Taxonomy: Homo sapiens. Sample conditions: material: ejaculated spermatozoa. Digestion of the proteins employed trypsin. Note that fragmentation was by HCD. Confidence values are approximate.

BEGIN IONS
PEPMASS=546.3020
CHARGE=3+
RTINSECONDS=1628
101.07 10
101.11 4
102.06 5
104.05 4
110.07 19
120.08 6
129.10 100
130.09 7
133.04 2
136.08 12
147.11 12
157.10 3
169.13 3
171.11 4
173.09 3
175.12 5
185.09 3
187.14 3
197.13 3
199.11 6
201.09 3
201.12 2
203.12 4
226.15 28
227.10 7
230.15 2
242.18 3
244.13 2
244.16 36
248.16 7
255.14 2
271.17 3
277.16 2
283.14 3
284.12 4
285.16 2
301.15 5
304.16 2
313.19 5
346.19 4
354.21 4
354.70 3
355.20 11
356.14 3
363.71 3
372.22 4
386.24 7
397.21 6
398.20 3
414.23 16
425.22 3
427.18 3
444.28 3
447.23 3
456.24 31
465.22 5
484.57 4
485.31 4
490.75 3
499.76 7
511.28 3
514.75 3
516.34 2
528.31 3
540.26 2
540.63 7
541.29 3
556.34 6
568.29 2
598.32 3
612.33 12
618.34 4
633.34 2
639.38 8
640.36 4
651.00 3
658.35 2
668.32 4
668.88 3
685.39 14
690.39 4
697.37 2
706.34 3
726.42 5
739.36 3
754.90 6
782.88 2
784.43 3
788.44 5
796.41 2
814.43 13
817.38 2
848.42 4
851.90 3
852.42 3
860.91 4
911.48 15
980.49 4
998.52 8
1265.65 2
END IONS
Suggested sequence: KGDIPKSPEEAIQPK
Certainty: 0.99
Chemical formula: C72H121N19O24
Precursor mass error: +0.6 ppm
Explained intensity: 72%
Bonds covered: 13 of 14
From protein: Thioredoxin domain-containing protein 2 (TXNDC2, Q86VQ3)
Position in protein: 356-370
Taxon: Homo sapiens
Neutral mass: 1635.884 Da
Residues the ladder does not order: G2-D3
Marked peaks:
- 101.07: Imm-Q
- 101.11: a1
- 102.06: Imm-E
- 129.10: y1-H2O
- 130.09: y1-NH3
- 147.11: y1
- 157.10: int. SP-CO
- 173.09: int. EA-CO
- 185.09: int. SP
- 199.11: b4-NH3++
- 201.09: int. EA
- 226.15: y2-H2O
- 227.10: int. PE
- 244.16: y2
- 283.14: b3-H2O
- 284.12: b3-NH3
- 301.15: b3
- 313.19: int. PKS
- 354.21: y3-H2O
- 354.70: b7-H2O++
- 355.20: y3-NH3
- 356.14: int. PEE
- 363.71: b7++
- 372.22: y3
- 386.24: a4
- 397.21: b4-NH3
- 414.23: b4
- 427.18: int. PEEA
- 447.23: y8-H2O++
- 456.24: y8++
- 485.31: y4
- 490.75: y9-H2O++
- 499.76: y9++
- 511.28: b5
- 540.26: int. PEEAI
- 540.63: precursor-NH3+++
- 556.34: y5
- 568.29: b11-NH3++
- 612.33: y11++
- 633.34: b12++
- 639.38: b6
- 668.32: int. PKSPEE
- 668.88: y12++
- 685.39: y6
- 697.37: b13++
- 726.42: b7
- 754.90: y14++
- 796.41: y7-H2O
- 814.43: y7
- 911.48: y8
- 980.49: y9-H2O
- 998.52: y9